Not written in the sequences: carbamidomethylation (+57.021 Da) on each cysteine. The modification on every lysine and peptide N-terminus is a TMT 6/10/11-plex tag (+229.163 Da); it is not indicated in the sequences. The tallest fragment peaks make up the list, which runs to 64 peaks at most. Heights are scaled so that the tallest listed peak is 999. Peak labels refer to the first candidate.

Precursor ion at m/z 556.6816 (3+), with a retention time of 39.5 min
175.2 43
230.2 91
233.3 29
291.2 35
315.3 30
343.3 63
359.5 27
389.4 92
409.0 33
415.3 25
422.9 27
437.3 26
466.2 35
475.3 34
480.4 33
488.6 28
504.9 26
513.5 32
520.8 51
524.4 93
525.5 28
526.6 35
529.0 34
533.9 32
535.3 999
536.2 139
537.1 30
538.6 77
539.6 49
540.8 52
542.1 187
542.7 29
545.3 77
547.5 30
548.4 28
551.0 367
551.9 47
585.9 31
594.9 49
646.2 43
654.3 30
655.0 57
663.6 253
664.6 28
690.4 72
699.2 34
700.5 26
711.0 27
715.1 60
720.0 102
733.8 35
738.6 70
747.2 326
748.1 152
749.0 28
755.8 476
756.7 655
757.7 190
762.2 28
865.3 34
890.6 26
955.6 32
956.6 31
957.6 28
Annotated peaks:
175.2  y1 +R
594.9  y8^2
663.6  y9^2 +H
343.3  b1 +L
480.4  b2 +H
747.2  b9^2
535.3  y7-H2O^2
389.4  b5-H2O^2
315.3  a1
551.0  precursor-H2O^3
Top hit: LHTLTLNKNR [98%]
Monoisotopic mass: 1667.0248 Da; Mass error: -1.1 ppm; Cleavages seen: 3 of 9; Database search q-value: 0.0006; Species: Homo sapiens; Stretches of unproven order: T3-N9

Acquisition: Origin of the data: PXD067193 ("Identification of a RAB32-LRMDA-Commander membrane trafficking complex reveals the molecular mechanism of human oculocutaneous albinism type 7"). organism=Homo sapiens. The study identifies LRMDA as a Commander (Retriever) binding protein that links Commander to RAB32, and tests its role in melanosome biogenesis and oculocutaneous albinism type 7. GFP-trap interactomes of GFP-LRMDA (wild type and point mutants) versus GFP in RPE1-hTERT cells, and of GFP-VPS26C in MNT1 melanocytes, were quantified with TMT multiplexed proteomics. Sample conditions: material: GFP-trap pulldown from cultured cells; treatment: GFP-trap pull-down; method: TMT 10plex, high-pH fractionated, SPS-MS3, Proteome Discoverer result file. Protease: trypsin. Fragmented using CID. The fragment scans are low resolution (about ±0.5 m/z).